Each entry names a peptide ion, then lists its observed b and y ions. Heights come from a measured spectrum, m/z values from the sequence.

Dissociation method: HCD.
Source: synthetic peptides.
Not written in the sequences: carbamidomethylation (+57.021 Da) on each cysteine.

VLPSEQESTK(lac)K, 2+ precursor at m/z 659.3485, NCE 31
147.1128	124	y1
213.1598	124	b2
347.2289	41	y2
397.2445	25	b4
448.2766	52	y3
461.2298	1	y7^2+
504.7458	3	y8^2+
535.3086	74	y4
553.2722	999	y9^2+
664.3512	95	y5
783.3883	3	b7
792.4098	81	y6
921.4524	112	y7
971.4680	8	b9
1008.4844	205	y8
1105.5371	310	y9
1171.5841	3	b10
1218.6212	2	y10

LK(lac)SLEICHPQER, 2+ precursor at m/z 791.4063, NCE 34
175.1190	805	y1
314.2074	712	b2
401.2395	528	b3
529.2729	999	y4
666.3318	437	y5
1278.6511	286	b10

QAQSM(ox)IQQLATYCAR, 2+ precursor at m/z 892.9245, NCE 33
175.1190	999	y1
200.1030	421	b2
246.1561	291	y2
328.1616	497	b3
562.2290	135	b5
675.3130	124	b6

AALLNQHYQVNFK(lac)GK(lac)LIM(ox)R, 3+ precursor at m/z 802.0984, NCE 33
143.0815	237	b2
175.1190	571	y1
256.1656	387	b3
322.1544	196	y2
369.2496	71	b4
374.7229	70	y5^2+
435.2384	245	y3
503.2917	127	y7^2+
520.2696	94	b9^2+
548.3225	245	y4
611.3511	72	b6
748.4386	147	y5
805.4600	999	y6
897.4720	111	y13^2+
911.4734	165	b8
1005.5761	228	y7
1039.5320	408	b9
1138.6003	258	b10
1152.6445	189	y8
1252.6433	247	b11
1266.6875	127	y9
1399.7117	175	b12

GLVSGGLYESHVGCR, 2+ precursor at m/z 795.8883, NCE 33
171.1128	112	b2
175.1190	999	y1
392.1711	121	y3
628.2984	173	y5
715.3304	228	y6
844.3730	179	y7
1007.4363	285	y8
1234.5634	229	y11
1321.5953	290	y12

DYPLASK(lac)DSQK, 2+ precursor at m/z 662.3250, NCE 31
147.1128	348	y1
275.1714	64	y2
279.0975	220	b2
362.2034	139	y3
376.1503	211	b3
418.2114	8	y7^2+
477.2303	155	y4
489.2344	83	b4
523.2798	758	y9^2+
560.2715	7	b5
647.3035	31	b6
677.3464	197	y5
764.3785	586	y6
835.4156	999	y7
948.4996	431	y8
962.4465	6	b8
1045.5524	445	y9

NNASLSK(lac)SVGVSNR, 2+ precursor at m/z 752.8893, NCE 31
175.1190	190	y1
229.0931	999	b2
289.1619	95	y2
300.1302	526	b3
376.1939	387	y3
387.1623	171	b4
394.2009	6	b7^2+
475.2623	119	y4
500.2463	31	b5
503.2698	19	y9^2+
532.2838	546	y5
565.2960	3	b11^2+
587.2784	47	b6
631.3522	321	y6
718.3842	629	y7
787.3945	7	b7
874.4265	16	b8
918.5003	306	y8
973.4949	3	b9
1005.5323	887	y9
1118.6165	367	y10
1129.5848	5	b11
1205.6484	739	y11
1276.6855	265	y12

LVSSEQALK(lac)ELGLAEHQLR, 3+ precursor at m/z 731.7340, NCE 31
175.1190	348	y1
213.1598	866	b2
277.1639	22	y4^2+
288.2030	108	y2
300.1918	102	b3
387.2238	18	b4
416.2616	599	y3
433.7458	48	y7^2+
462.2565	61	y8^2+
514.7848	17	b9^2+
516.2664	49	b5
518.7985	99	y9^2+
553.3205	281	y4
579.3060	10	b10^2+
583.3198	241	y10^2+
664.3588	33	b12^2+
682.3631	198	y5
683.3779	442	y11^2+
715.3621	33	b7
739.9199	142	y12^2+
753.4002	664	y6
756.4194	5	b14^2+
775.4385	377	y13^2+
839.4678	260	y14^2+
866.4843	363	y7
903.9891	56	y15^2+
923.5057	999	y8
947.5051	218	y16^2+
991.0211	831	y17^2+
1028.5623	636	b9
1036.5898	340	y9
1040.5553	96	y18^2+
1165.6324	230	y10
1365.7485	308	y11
1478.8325	176	y12
1549.8696	31	y13
1806.9708	7	y15

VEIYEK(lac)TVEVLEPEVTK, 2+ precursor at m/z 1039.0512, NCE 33
147.1128	58	y1
229.1183	546	b2
248.1605	143	y2
342.2024	217	b3
347.2289	96	y3
505.2657	36	b4
573.3243	999	y5
634.3083	34	b5
702.3668	161	y6
815.4509	185	y7
834.4244	35	b6
914.5193	138	y8
935.4720	62	b7
1043.5619	257	y9
1142.6304	132	y10
1163.5830	33	b9
1243.6780	258	y11
1443.7941	113	y12
1572.8367	55	y13
1735.9000	47	y14

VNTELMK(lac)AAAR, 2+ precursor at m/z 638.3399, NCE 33
175.1190	152	y1
214.1186	401	b2
246.1561	125	y2
294.6768	15	y5^2+
315.1663	132	b3
317.1932	166	y3
360.1971	37	y6^2+
388.2303	395	y4
416.7391	51	y7^2+
444.2089	45	b4
557.2930	64	b5
588.3464	530	y5
719.3868	971	y6
832.4709	999	y7
961.5135	533	y8
1062.5612	845	y9
1176.6041	157	y10